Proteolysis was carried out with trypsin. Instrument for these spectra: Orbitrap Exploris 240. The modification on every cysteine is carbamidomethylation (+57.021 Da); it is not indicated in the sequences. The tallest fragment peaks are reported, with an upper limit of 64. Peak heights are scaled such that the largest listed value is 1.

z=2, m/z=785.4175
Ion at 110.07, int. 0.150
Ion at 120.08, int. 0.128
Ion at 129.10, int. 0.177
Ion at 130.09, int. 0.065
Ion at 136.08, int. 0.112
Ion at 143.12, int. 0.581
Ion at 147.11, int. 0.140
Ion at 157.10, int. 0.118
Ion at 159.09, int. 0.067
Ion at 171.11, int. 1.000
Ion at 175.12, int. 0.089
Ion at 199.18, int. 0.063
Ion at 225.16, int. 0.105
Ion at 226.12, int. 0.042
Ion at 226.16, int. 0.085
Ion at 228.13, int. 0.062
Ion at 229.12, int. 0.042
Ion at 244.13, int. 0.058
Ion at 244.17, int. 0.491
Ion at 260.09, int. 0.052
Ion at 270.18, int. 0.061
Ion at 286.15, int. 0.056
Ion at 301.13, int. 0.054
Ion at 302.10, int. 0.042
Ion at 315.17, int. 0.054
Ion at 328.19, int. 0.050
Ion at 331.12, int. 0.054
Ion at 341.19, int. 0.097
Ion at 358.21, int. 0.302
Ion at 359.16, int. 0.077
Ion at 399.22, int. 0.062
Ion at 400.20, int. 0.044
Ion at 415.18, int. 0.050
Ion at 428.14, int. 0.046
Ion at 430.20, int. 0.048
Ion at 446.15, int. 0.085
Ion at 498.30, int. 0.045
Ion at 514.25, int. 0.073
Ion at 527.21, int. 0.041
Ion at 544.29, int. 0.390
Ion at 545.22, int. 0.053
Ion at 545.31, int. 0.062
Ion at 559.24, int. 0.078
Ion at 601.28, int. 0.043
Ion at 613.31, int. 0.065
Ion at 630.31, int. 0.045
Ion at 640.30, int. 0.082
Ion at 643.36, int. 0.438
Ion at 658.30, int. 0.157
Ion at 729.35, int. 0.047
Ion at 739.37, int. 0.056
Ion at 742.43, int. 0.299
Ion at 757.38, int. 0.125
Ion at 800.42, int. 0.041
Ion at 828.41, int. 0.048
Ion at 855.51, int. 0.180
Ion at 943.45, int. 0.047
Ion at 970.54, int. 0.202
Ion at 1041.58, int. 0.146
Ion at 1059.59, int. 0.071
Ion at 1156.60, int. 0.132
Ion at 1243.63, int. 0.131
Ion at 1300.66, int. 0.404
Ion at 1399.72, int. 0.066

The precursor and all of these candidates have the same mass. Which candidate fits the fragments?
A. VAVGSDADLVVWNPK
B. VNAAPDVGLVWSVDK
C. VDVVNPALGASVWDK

A

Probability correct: 99%
Fragment ions: 129.10 (y1-H2O), 130.09 (y1-NH3), 143.12 (a2), 147.11 (y1), 157.10 (int. VG), 159.09 (imm(W)), 171.11 (b2), 226.12 (int. VGS-H2O), 226.16 (y2-H2O), 228.13 (int. AVG), 229.12 (int. DL), 244.13 (int. VGS), 244.17 (y2), 260.09 (int. GSD), 270.18 (b3), 301.13 (int. WN), 302.10 (int. DAD), 315.17 (int. AVGS), 328.19 (int. DLV), 331.12 (int. GSDA), 341.19 (y3-NH3), 358.21 (y3), 359.16 (int. VGSD), 399.22 (int. ADLV), 400.20 (int. VWN), 415.18 (int. DADL), 544.29 (y4), 613.31 (y11-H2O++), 643.36 (y5), 742.43 (y6), 800.42 (a9), 828.41 (b9), 855.51 (y7), 970.54 (y8), 1041.58 (y9), 1156.60 (y10), 1243.63 (y11), 1300.66 (y12), 1399.72 (y13)